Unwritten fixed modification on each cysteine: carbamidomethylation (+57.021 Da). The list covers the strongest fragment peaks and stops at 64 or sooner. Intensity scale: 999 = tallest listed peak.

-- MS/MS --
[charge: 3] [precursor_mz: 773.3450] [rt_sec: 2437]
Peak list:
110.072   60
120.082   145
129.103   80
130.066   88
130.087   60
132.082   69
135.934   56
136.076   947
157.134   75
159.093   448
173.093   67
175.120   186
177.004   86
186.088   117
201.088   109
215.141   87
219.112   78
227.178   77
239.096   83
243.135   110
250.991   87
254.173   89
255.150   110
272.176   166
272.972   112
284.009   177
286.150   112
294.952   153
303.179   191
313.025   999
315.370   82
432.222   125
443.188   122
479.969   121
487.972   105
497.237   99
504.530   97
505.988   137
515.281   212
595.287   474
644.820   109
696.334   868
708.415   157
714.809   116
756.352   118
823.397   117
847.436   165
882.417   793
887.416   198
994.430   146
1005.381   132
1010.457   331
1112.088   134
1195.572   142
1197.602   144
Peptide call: WINDVEDSYGQQWTYEQR picked at isotope +1 (strong, 85%); or WIN[Deamidated]DVEDSYGQQWTYEQR (very weak, 5%)
Elemental formula: C103H141N27O35; Theoretical neutral mass: 2316.0083 Da; Share of listed intensity explained: 42%; Source protein: Sodium/potassium-transporting ATPase subunit alpha-1 (ATP1A1, P05023); Measured neutral mass: 2317.013 Da (M+1 peak); Order not fixed by the main ion series: W1-Q12
Peak identities, assuming the first: [(175.120, "y(1) +R"), (303.179, "y(2) +Q"), (432.222, "y(3) +E"), (595.287, "y(4) +Y"), (696.334, "y(5) +T"), (882.417, "y(6) +W"), (286.150, "y(2)-NH3"), (272.176, "a(2)"), (186.088, "GQ internal"), (136.076, "imm. Y"), (159.093, "imm. W")]

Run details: Species: Homo sapiens. Digestion was done with trypsin. The peptide ions were fragmented by HCD.